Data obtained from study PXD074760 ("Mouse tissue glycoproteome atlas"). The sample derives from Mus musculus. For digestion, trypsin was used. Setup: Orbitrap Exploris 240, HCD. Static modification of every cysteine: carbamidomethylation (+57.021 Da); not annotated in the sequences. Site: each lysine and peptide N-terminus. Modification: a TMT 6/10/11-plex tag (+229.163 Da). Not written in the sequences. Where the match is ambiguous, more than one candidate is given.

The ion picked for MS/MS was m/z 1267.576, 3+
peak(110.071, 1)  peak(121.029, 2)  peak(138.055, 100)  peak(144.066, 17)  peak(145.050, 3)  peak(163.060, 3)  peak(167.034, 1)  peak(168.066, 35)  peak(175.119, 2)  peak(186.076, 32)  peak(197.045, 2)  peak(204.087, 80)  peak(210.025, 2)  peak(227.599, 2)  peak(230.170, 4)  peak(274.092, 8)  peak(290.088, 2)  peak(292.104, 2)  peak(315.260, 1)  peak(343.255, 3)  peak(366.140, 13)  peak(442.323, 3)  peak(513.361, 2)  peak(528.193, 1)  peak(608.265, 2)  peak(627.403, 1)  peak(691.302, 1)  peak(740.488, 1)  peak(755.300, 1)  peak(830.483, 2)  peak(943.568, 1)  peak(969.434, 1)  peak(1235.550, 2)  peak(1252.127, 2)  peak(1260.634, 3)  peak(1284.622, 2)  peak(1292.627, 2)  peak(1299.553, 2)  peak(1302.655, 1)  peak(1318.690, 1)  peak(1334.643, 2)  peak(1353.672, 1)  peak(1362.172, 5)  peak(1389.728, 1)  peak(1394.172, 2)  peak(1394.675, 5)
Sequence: IVANLSGCAAVNSETLM(+15.99)CCLR with an N-glycan of about 1216 Da, composition not settled
Probability correct: 90%
Marked peaks: 175.119 -> y(1)+, 608.265 -> y(4)+, 755.300 -> y(5)+, 969.434 -> y(7)+, 1299.553 -> y(10)+, 343.255 -> b(1)+, 442.323 -> b(2)+, 513.361 -> b(3)+, 627.403 -> b(4)+, 740.488 -> b(5)+, 1235.550 -> y(10)-CH4SO+, 691.302 -> y(11)-NH3++, 315.260 -> a(1)+, 138.055 -> HexNAc fragment oxonium, 144.066 -> HexNAc fragment oxonium, 168.066 -> HexNAc-2H2O oxonium, 186.076 -> HexNAc-H2O oxonium, 204.087 -> HexNAc oxonium, 366.140 -> HexHexNAc oxonium, 528.193 -> Hex2HexNAc oxonium, 1292.627 -> Y0++, 1394.172 -> Y1++, 230.170 -> cleaved tag, 1394.675 -> Y1++ isotope